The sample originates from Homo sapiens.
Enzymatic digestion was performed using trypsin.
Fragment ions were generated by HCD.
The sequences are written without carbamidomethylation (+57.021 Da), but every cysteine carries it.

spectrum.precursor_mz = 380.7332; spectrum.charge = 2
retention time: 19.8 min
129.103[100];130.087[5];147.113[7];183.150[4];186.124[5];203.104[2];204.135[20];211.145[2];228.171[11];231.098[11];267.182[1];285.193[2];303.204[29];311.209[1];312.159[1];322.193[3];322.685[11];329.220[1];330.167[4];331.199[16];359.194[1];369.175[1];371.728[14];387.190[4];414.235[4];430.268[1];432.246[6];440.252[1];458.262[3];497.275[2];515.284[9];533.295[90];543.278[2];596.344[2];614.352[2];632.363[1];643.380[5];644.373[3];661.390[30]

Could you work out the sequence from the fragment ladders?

The precursor is at m/z 380.7332, its charge is 2+, and its neutral mass is 759.452 Da.

Beginning at water plus a proton (19.018), read the y ions from the C-terminus:
y1 147.113: +128.095 = K
y2 204.135: +57.022 = G
y3 303.204: +99.069 = V
y4 432.246: +129.042 = E
y5 533.295: +101.049 = T
y6 661.390: +128.095 = K
End of the y ladder to MH+: 99.07 = V

Beginning at a proton (1.007), read the b ions from the N-terminus:
b2 228.171: +227.164 = a gap that could be K + V
b3 329.220: +101.049 = T
b4 458.262: +129.042 = E
b(n) 614.352: +156.090 = a gap that could be R, or G + V
From the final b ion to the full peptide (MH+, water subtracted): 128.10 = K

The peptide assignment is VKTEVGK, for which the calculated mass is 759.449 Da.

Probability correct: 99%
What each peak is:
y1-H2O	129.103
y5	533.295
y6	661.390
y3	303.204
y2	204.135
y6++	331.199
prec-H2O++	371.728
internal TE	231.098
y6-NH3++	322.685
b2	228.171
y5-H2O	515.284
y1	147.113
y4	432.246
y2-H2O	186.124
y6-H2O	643.380
y1-NH3	130.087
internal TEVG	387.190
y4-H2O	414.235
internal TEV	330.167
b4	458.262
y6-H2O++	322.193
b2-NH3	211.145
internal TE-CO	203.104
b6-H2O	596.344
y3-H2O	285.193
b6	614.352
internal TEV-H2O	312.159
internal KTE	359.194
b3	329.220
b4-H2O	440.252
b3-H2O	311.209
a4	430.268